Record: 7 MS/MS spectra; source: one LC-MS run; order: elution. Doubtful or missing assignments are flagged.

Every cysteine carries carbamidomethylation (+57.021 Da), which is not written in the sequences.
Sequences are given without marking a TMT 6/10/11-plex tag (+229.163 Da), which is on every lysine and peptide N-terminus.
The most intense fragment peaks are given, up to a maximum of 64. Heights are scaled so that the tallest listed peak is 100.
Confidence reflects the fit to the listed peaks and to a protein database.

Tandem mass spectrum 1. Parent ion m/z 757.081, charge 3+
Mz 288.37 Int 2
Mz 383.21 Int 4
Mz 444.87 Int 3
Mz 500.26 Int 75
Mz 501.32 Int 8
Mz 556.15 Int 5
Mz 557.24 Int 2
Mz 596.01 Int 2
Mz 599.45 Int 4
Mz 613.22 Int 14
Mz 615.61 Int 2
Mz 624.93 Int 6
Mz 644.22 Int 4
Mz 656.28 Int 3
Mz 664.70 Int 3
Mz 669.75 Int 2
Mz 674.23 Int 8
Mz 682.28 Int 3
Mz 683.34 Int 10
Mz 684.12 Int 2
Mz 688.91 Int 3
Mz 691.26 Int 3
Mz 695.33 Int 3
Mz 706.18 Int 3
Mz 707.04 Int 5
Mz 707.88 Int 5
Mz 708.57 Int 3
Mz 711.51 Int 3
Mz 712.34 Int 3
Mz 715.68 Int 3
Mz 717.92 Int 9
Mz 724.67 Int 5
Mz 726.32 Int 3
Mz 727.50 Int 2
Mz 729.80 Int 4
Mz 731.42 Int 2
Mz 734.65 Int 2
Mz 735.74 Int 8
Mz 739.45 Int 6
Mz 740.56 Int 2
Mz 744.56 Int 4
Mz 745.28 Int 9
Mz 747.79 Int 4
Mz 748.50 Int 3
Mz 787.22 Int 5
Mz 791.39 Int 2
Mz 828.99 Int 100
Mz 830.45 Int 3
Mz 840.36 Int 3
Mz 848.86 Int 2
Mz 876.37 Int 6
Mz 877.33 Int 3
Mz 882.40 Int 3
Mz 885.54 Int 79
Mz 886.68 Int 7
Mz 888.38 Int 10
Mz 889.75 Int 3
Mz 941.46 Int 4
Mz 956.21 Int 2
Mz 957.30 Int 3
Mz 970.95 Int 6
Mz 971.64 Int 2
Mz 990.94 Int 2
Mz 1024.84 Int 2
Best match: TQQQ[Deamidated]ATPTELTNLLPERV
ID confidence: very low, 30%
Next best: TQ[Deamidated]QQATPTELTNLLPERV (very low, 30%); TQQ[Deamidated]QATPTELTNLLPERV (very low, 25%)
Localization is not certain.
Source protein: MIP plasma membrane transporter (PAPYR_2035, A0ABQ8UVS4) | Precursor neutral mass: 2268.221 Da
Marked peaks for the first candidate: 500.26 -> y4; 613.22 -> y5 +L; 726.32 -> y6 +L; 840.36 -> y7 +N; 941.46 -> y8 +T; 787.22 -> b5; 888.38 -> b6 +T; 828.99 -> b13^2+; 885.54 -> b14^2+ +L; 501.32 -> y4 iso1

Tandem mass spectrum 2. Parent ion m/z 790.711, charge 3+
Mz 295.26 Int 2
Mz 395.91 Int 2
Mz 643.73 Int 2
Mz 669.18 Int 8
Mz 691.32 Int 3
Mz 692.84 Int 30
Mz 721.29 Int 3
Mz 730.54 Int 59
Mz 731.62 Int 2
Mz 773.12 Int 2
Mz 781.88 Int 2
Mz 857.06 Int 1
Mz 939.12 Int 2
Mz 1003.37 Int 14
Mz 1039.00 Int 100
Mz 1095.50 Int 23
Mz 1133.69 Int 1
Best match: YAQVVPEMTDHPDYEAIY
ID confidence: high, 90%
Modifications: only the fixed ones | Source protein: Thiol peroxidase (PAPYR_3549, A0ABQ8UNY7) | Precursor neutral mass: 2369.111 Da
Marked peaks: 691.32 -> b4; 395.91 -> b5^2+ +V; 1003.37 -> b15^2+; 1095.50 -> b17^2+ +AI; 781.88 -> y13-H2O^2+

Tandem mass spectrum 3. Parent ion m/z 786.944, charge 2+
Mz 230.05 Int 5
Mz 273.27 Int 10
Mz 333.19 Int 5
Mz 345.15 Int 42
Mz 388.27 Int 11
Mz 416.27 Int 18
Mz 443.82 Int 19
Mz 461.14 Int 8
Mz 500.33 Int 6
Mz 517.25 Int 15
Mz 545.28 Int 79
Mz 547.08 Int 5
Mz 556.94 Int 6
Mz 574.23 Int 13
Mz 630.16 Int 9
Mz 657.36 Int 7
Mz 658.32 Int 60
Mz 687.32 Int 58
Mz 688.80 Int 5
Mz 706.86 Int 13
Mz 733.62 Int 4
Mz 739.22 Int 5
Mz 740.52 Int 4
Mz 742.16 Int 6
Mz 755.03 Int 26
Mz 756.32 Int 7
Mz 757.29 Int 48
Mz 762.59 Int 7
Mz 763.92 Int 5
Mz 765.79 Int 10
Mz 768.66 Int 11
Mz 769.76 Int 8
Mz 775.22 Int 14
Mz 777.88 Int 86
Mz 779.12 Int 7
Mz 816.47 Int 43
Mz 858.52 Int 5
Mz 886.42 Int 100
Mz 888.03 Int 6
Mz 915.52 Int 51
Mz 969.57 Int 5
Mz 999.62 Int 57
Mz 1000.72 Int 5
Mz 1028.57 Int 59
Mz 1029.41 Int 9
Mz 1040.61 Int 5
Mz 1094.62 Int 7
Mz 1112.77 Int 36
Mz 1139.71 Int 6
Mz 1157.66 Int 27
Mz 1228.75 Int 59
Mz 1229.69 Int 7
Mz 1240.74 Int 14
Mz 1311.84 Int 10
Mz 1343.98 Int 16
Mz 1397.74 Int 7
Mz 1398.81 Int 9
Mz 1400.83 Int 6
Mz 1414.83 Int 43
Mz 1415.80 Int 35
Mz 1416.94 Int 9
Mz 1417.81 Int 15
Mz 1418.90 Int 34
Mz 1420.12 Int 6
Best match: DAELVQ[Deamidated]LLQASR
ID confidence: very high, 99%
Modifications: deamidation on Q6 | Source protein: NAD(P) transhydrogenase, mitochondrial (PAPYR_8461, B0F474) | Precursor neutral mass: 1571.873 Da
Marked peaks: 333.19 -> y3 +ASR; 461.14 -> y4 +Q; 574.23 -> y5 +L; 687.32 -> y6 +L; 816.47 -> y7 +Q[Deamidated]; 915.52 -> y8 +V; 1028.57 -> y9 +L; 1157.66 -> y10 +E; 1228.75 -> y11 +A; 345.15 -> b1 +D; 416.27 -> b2 +A; 545.28 -> b3 +E; 658.32 -> b4 +L; 757.29 -> b5 +V; 886.42 -> b6 +Q[Deamidated]; 999.62 -> b7 +L; 1112.77 -> b8 +L; 1240.74 -> b9 +Q; 1311.84 -> b10 +A; 1398.81 -> b11 +S; 1139.71 -> y10-H2O; 1094.62 -> b8-H2O; 388.27 -> a2; 517.25 -> a3; 858.52 -> a6; 777.88 -> precursor-H2O^2+; 1000.72 -> b7 iso1; 1029.41 -> y9 iso1; 1229.69 -> y11 iso1

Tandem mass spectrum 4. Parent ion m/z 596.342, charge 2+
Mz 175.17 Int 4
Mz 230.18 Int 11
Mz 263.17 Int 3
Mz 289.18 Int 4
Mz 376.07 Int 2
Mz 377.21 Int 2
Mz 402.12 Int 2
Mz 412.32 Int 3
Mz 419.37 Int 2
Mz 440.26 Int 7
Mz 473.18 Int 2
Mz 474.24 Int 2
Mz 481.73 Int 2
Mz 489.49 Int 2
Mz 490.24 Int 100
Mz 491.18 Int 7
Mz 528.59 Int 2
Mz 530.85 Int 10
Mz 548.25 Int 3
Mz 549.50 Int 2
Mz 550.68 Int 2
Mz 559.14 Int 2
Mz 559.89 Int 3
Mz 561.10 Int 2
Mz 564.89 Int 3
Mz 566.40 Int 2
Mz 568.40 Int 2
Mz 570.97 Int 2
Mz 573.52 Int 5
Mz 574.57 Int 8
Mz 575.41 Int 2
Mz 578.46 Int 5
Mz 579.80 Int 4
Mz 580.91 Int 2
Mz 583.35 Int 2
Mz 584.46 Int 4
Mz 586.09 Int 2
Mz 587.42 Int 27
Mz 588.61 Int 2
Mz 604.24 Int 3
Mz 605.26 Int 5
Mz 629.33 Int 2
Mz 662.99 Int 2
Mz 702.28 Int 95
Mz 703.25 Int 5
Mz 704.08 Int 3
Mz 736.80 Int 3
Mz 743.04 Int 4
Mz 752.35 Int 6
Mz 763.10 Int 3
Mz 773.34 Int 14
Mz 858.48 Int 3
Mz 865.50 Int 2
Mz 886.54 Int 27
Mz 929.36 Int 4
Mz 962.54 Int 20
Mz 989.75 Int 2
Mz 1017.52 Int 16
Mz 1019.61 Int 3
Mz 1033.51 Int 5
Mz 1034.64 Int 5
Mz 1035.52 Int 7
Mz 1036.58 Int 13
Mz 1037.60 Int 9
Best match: PLFDALMR
ID confidence: very high, 99%
Modifications: only the fixed ones | Source protein: Ribose-phosphate pyrophosphokinase 4 (PAPYR_3596, A0ABQ8UP33) | Precursor neutral mass: 1190.669 Da
Marked peaks: 175.17 -> y1 +R; 490.24 -> y4 +ALM; 605.26 -> y5 +D; 752.35 -> y6 +F; 865.50 -> y7 +L; 440.26 -> b2 +PL; 702.28 -> b4 +FD; 773.34 -> b5 +A; 886.54 -> b6 +L; 1017.52 -> b7 +M; 289.18 -> y2-NH3; 402.12 -> y3-NH3; 473.18 -> y4-NH3; 412.32 -> a2; 858.48 -> a6; 491.18 -> y4 iso1; 703.25 -> b4 iso1

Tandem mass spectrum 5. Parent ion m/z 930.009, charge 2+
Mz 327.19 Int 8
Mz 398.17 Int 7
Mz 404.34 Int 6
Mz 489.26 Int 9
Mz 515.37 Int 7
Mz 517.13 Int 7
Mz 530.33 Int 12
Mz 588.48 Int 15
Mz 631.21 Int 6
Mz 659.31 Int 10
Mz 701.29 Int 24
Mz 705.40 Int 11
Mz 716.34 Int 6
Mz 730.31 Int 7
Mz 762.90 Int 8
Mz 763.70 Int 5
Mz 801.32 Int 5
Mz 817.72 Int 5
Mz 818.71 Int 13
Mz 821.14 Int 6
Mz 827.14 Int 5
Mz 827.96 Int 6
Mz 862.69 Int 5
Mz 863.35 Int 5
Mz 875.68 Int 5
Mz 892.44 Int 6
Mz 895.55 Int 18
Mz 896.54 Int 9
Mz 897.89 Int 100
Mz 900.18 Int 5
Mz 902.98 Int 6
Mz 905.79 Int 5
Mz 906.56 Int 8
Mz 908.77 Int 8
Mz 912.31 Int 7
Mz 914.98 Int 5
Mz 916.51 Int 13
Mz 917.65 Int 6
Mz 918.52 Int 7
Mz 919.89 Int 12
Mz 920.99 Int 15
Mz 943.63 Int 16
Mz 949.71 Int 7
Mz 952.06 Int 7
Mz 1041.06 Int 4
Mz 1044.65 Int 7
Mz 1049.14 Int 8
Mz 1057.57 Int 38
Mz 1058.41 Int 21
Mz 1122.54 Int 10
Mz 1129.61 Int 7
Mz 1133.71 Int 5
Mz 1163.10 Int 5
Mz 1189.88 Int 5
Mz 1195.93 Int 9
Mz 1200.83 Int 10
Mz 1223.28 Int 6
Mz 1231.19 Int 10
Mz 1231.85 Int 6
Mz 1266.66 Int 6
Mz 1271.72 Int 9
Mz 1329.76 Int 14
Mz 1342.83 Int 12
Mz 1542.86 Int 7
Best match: SSIAAAADQVADQ[Deamidated]LLR
ID confidence: high, 95%
Modifications: deamidation on Q13 | Precursor neutral mass: 1858.003 Da
Marked peaks: 530.33 -> y4; 716.34 -> y6 +AD; 943.63 -> y8 +QV; 1129.61 -> y10 +AD; 1200.83 -> y11 +A; 1271.72 -> y12 +A; 1342.83 -> y13 +A; 1542.86 -> y15 +SI; 404.34 -> b2 +SS; 588.48 -> b4 +IA; 659.31 -> b5 +A; 730.31 -> b6 +A; 916.51 -> b8 +AD; 1044.65 -> b9 +Q; 1329.76 -> b12 +VAD; 489.26 -> a3; 920.99 -> precursor-H2O^2+; 917.65 -> b8 iso1

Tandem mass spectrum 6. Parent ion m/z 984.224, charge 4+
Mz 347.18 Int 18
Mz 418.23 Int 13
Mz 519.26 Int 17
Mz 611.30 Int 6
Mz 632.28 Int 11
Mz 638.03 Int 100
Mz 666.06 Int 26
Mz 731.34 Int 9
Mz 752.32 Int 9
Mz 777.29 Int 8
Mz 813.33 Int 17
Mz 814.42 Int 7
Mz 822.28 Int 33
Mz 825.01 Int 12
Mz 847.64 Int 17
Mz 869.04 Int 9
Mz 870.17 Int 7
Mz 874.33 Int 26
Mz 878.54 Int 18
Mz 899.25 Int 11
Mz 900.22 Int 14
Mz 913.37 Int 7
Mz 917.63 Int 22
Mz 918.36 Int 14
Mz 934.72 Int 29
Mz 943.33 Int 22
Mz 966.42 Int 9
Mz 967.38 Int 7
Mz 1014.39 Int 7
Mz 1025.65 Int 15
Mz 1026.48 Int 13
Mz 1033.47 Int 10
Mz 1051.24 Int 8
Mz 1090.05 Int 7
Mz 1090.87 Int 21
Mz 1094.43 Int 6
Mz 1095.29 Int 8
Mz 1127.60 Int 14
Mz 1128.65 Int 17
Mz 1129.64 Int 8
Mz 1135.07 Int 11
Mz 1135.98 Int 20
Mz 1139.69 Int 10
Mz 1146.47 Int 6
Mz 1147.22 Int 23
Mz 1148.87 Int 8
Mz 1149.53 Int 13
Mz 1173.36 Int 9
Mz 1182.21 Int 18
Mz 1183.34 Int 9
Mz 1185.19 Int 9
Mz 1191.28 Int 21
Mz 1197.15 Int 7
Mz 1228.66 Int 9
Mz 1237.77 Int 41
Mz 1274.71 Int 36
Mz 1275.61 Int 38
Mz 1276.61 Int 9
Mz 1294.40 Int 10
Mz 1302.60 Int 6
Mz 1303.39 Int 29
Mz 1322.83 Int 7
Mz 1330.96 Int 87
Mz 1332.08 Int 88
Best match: YNSGTFGGNFPSLALESESVDAMPAEVSSQLTAN[Deamidated]GR
ID confidence: high, 95%
Modifications: deamidation on N34 | Source protein: Membrane-associated protein (PAPYR_1043, A0ABQ8UVC9) | Precursor neutral mass: 3932.867 Da
Marked peaks: 347.18 -> y3 +N[Deamidated]GR; 418.23 -> y4 +A; 519.26 -> y5 +T; 632.28 -> y6 +L; 847.64 -> y8 +SQ; 934.72 -> y9 +S; 1033.47 -> y10 +V; 666.06 -> y13^2+ +PAE; 874.33 -> y17^2+; 1025.65 -> y20^2+ +SES; 1090.05 -> y21^2+ +E; 1182.21 -> y23^2+ +AL; 752.32 -> b5; 1127.60 -> b9; 1274.71 -> b10 +F; 638.03 -> b10^2+; 822.28 -> b14^2+; 1051.24 -> b18^2+; 1302.60 -> b23^2+; 917.63 -> y18^2+ or y9-NH3; 1330.96 -> y26^2+ or y13

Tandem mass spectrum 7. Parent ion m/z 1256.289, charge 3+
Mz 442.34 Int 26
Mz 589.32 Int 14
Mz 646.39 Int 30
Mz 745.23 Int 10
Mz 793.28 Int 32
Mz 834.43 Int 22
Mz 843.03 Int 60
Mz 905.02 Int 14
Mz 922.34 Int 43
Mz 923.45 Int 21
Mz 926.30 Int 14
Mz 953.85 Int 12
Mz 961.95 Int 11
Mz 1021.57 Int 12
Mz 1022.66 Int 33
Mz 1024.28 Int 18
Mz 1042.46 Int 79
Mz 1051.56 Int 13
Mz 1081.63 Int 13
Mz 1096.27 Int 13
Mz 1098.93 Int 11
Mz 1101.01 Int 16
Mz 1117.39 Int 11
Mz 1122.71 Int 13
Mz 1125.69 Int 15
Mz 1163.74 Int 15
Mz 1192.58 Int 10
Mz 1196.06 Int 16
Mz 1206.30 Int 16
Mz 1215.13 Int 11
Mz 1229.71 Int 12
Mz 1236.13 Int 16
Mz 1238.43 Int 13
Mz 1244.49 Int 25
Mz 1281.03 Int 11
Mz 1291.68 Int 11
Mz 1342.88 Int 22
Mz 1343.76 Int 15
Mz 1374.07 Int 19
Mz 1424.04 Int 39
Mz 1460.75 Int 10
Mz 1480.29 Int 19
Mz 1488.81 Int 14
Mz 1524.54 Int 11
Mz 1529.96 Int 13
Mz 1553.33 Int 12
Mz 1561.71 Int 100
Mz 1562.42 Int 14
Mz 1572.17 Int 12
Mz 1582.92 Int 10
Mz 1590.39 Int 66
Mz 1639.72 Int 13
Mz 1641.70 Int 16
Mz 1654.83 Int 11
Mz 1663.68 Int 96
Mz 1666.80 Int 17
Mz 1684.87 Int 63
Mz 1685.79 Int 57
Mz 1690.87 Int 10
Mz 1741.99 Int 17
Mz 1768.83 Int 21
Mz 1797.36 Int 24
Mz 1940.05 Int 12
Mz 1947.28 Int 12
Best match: QGYYANW[Trp->Kynurenin]ILDNLPSASTSSTDEVVEFGFPLGR
ID confidence: very low, 35%
Precursor neutral mass: 3765.845 Da
Marked peaks: 442.34 -> y4; 589.32 -> y5 +F; 646.39 -> y6 +G; 793.28 -> y7 +F; 922.34 -> y8 +E; 1021.57 -> y9 +V; 1639.72 -> y15; 1042.46 -> y20^2+; 926.30 -> b6; 1229.71 -> b8 +W[Trp->Kynurenin]I; 1342.88 -> b9 +L; 1684.87 -> b12 +DNL; 843.03 -> b12^2+; 1940.05 -> b15 +PSA; 1374.07 -> b23^2+; 1561.71 -> b26^2+ +VEF; 1663.68 -> b28^2+ +GF; 1768.83 -> b30^2+ +PL; 1797.36 -> b31^2+ +G; 1666.80 -> b12-H2O; 1098.93 -> y21^2+ or b18-H2O^2+; 923.45 -> y8 iso1; 1343.76 -> b9 iso1; 1685.79 -> b12 iso1

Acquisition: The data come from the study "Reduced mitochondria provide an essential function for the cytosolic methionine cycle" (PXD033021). The sample originates from Paratrimastix pyriformis. Conditions of this sample: material: cells; tmt channels: differential centrifugation subcellular fractions (LOPIT). Digest: trypsin. How were the spectra acquired? On Orbitrap Fusion, using CID. The fragment scans are low resolution (about ±0.5 m/z).